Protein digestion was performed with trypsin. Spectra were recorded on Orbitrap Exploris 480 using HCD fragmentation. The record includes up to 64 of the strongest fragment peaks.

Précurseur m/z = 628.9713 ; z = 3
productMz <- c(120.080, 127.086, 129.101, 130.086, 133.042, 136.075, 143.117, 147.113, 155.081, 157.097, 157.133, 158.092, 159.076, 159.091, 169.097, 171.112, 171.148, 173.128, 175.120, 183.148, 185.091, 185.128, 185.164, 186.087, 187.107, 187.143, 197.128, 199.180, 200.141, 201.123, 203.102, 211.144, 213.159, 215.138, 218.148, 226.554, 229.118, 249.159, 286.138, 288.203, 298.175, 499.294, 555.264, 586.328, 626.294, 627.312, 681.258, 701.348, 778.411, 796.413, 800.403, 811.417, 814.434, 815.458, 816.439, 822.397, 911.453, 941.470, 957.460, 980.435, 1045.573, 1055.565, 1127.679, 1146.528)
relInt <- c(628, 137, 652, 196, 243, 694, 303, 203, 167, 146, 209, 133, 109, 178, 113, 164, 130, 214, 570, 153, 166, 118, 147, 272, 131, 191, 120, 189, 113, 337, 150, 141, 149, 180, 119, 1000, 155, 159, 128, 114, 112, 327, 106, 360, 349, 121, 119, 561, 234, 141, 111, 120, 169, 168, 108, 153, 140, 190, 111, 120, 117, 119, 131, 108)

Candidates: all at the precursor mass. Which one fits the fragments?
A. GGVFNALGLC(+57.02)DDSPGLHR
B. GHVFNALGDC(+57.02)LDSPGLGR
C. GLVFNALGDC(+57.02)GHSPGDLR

Answer: B, GHVFNALGDC(+57.02)LDSPGLGR. In terms of matched b and y ions, the counts are 1 for A, 10 for B and 3 for C.

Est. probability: 0.98
Peaks accounted for:
120.080: immonium F
133.042: immonium C(cam)
158.092: y1-NH3
175.120: y1
286.138: int(LGD)
499.294: y5
555.264: b5
586.328: y6
626.294: b6
701.348: y7
778.411: b8-H2O
796.413: b8
814.434: y8
911.453: b9
957.460: y9-NH3
1146.528: y11